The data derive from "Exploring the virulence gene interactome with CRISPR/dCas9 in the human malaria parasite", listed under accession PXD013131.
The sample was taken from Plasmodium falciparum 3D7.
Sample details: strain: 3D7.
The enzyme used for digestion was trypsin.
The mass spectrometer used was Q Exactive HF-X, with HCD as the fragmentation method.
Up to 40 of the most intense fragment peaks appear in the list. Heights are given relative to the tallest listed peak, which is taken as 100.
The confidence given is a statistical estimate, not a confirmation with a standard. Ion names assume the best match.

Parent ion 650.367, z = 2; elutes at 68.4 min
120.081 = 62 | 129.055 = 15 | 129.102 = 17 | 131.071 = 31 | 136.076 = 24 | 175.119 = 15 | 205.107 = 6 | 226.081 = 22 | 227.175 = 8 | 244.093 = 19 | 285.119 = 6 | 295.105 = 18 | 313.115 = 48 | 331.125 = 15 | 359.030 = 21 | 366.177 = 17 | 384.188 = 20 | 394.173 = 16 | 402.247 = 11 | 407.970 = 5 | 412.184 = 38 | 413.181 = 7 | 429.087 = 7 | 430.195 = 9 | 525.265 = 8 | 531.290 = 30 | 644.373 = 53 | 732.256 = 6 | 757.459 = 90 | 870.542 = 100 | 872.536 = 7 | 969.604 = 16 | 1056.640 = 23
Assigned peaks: y1 (175.119), b2-H2O (226.081), IL internal (227.175), b2 (244.093), b3-H2O (313.115), b3 (331.125), y3 (402.247), b4-H2O (412.184), b4 (430.195), b5-H2O (525.265), y4 (531.290), y5 (644.373), y6 (757.459), y7 (870.542), y8 (969.604), y9 (1056.640)
Possible identities:
  ENSVILLENLR (confident, 99%)
Elemental formula: C56H98N16O19; Intensity explained: 64%; Backbone bonds with an ion: 8 of 10; Neutral mass: 1298.719 Da